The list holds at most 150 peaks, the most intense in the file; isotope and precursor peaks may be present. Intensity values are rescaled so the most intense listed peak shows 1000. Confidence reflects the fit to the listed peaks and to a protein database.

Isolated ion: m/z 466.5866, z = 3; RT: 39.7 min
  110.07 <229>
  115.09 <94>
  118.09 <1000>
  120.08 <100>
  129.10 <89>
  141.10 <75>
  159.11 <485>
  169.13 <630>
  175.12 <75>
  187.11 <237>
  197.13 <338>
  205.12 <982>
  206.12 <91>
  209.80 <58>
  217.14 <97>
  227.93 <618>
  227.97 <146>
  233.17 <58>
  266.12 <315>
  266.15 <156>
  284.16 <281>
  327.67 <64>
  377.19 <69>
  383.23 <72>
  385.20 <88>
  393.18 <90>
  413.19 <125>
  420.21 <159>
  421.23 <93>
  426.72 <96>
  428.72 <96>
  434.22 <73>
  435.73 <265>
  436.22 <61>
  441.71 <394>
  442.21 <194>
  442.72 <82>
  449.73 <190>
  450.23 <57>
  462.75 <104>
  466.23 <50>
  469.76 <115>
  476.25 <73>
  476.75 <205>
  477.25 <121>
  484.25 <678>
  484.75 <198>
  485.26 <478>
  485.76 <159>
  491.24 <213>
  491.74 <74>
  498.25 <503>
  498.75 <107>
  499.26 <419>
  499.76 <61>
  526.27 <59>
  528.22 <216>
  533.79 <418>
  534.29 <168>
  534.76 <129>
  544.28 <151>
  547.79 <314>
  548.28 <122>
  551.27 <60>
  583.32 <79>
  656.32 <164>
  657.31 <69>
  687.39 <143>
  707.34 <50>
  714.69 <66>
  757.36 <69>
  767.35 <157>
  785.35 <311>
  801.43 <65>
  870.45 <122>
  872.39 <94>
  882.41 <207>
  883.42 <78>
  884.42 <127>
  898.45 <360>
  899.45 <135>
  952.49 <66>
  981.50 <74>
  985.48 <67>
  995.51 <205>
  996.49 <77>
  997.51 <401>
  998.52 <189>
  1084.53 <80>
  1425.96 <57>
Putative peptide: AGHFDKEIVPVSV (0.99)
Modified residues: none
Calculated monoisotopic mass: 1396.7351 Da
Bond coverage: 10 of 12
Observed mass: 1396.738 Da
Peptide ends: one end was not made by the enzyme
Matched peaks: 118.09 y1 +V | 205.12 y2 +S | 266.12 b3 +AGH | 413.19 b4 +F | 528.22 b5 +D | 656.32 b6 +K | 785.35 b7 +E | 393.18 b7++ | 898.45 b8 +I | 449.73 b8++ | 997.51 b9 +V | 547.79 b10++ +P | 187.11 y2-H2O | 383.23 y4-H2O | 767.35 b7-H2O | 385.20 a4 | 870.45 a8 | 266.15 internal PVS-H2O | 284.16 internal PVS | 110.07 immonium H | 120.08 immonium F | 206.12 y2 13C | 450.23 b8++ 13C | 548.28 b10++ 13C | 899.45 b8 13C | 998.52 b9 13C

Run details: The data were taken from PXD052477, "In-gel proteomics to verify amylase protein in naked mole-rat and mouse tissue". Species in the dataset: Mus musculus and Heterocephalus glaber. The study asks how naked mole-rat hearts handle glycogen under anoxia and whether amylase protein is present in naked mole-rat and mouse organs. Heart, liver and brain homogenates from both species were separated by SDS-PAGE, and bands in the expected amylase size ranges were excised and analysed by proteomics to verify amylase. Tissue homogenized in RIPA, SDS-PAGE, gel bands (22-65 kDa) excised, reduced, alkylated, trypsin digested, StageTip cleanup; nanoLC C18 on Orbitrap Exploris 480 with FAIMS (-40/-60 V), DDA top 12. Conditions of this sample: extract: in-gel tryptic digest. Digest: trypsin. Acquisition: HCD on Orbitrap Exploris 480.